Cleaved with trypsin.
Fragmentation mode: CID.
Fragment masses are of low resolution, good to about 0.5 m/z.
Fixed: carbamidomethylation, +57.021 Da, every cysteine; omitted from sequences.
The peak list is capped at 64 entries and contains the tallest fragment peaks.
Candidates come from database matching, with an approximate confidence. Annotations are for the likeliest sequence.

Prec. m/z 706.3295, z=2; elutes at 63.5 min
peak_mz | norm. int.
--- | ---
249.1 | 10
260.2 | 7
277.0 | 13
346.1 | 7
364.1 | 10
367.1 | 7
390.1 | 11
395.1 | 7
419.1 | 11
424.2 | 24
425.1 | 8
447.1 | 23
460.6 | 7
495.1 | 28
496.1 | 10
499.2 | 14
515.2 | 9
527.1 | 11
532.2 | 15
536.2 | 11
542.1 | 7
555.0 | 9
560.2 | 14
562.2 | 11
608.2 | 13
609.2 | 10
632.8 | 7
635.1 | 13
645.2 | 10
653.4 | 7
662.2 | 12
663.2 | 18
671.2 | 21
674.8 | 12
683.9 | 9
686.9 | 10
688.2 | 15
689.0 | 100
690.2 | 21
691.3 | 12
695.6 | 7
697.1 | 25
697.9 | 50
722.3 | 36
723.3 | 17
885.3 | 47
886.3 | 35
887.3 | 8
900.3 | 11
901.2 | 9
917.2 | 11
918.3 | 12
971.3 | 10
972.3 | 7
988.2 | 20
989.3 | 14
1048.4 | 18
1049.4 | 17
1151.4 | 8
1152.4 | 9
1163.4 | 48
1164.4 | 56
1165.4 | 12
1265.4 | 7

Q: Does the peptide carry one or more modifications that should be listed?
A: No reportable modification.

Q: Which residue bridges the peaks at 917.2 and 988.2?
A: The match is alanine (A): gap 71.0, residue mass 71.0.

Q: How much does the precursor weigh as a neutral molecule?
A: Computed: 1410.644 Da. Method: (m/z − 1.00728) × 2.

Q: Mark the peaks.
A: b2 at 249.1, b3-H2O at 346.1, b3 at 364.1, y3 at 424.2, y3 isotope at 425.1, y4 at 495.1, y4 isotope at 496.1, a4 at 499.2, b4 at 527.1, y5 at 608.2, y10++ at 632.8, precursor-H2O++ at 697.1, y6 at 722.3, y6 isotope at 723.3, y7 at 885.3, b7-NH3 at 900.3, b7 at 917.2, b8-NH3 at 971.3, b8-NH3 isotope at 972.3, b8 at 988.2, b8 isotope at 989.3, y8 at 1048.4, b9 at 1151.4, y9 at 1163.4, b10 at 1265.4

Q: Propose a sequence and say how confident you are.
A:
#1 FTDYYNLAYNK	99%

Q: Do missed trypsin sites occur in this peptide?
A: Missed sites: 0.

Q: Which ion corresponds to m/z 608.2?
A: m/z 608.2 is due to y5, that is, the last 5 residues (LAYNK), charge 1+.

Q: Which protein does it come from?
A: Outer membrane usher protein FimD (fimD, P30130), residues 515 to 525.